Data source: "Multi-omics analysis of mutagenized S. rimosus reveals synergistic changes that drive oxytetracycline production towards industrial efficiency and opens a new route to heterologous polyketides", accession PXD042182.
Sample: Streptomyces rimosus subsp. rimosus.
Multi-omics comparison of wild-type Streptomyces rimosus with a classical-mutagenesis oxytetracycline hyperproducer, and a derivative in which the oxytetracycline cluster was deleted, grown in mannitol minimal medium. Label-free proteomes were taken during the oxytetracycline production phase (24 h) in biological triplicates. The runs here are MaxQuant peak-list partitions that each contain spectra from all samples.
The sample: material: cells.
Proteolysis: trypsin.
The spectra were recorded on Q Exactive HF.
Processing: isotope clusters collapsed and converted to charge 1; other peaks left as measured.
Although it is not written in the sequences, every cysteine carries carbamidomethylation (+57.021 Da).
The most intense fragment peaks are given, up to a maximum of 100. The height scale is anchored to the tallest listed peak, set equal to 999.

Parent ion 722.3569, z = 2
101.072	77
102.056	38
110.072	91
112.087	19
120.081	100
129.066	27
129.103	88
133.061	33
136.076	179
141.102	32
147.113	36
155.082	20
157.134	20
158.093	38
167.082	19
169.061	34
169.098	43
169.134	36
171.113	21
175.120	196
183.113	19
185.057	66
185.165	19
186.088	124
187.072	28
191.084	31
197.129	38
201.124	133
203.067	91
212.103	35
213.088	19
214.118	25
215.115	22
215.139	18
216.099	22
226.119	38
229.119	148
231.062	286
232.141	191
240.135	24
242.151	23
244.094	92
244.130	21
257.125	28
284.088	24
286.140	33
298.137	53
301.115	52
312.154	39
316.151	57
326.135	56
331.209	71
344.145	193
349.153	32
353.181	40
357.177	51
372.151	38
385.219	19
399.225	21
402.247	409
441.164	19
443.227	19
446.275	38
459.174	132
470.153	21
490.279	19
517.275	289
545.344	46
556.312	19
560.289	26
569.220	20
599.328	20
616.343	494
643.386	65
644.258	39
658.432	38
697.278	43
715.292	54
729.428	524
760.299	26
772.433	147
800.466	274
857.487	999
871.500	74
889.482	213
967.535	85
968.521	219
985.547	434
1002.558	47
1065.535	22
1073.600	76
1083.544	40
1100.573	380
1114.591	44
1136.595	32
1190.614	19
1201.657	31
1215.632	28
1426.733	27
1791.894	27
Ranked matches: {"DDLDQGAIVDAVGR": "99%"}
Modified residues: none
Cleavages seen: 12 of 13
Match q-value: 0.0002
Protein: Thermophilic serine proteinase (SRIMR7_31970, A0ABY3Z8Z8)
Taxon: Streptomyces rimosus
Measured neutral mass: 1442.699 Da
Residues the ladder does not order: none
Peak labels: 101.072 -> Q immonium, 112.087 -> R-17 immonium, 129.066 -> int GA, 158.093 -> y1-17, 171.113 -> int AV, 175.120 -> y1, 186.088 -> int QG, 187.072 -> int DA, 201.124 -> int DL-28, 203.067 -> a2, 215.115 -> y2-17, 216.099 -> int DQ-28, 229.119 -> int DL, 231.062 -> b2, 232.141 -> y2, 242.151 -> int GAI, 244.094 -> int DQ, 257.125 -> int QGA, 286.140 -> int VDA, 301.115 -> int DQG, 316.151 -> a3, 326.135 -> b3-18, 331.209 -> y3, 344.145 -> b3, 357.177 -> int LDQ, 372.151 -> int DQGA, 385.219 -> y4-17, 399.225 -> int AIVD, 402.247 -> y4, 441.164 -> b4-18, 459.174 -> b4, 517.275 -> y5, 569.220 -> b5-18, 616.343 -> y6, 644.258 -> b6, 697.278 -> b7-18, 715.292 -> b7, 729.428 -> y7, 800.466 -> y8, 857.487 -> y9, 967.535 -> y10-18, 968.521 -> y10-17, 985.547 -> y10, 1083.544 -> y11-17, 1100.573 -> y11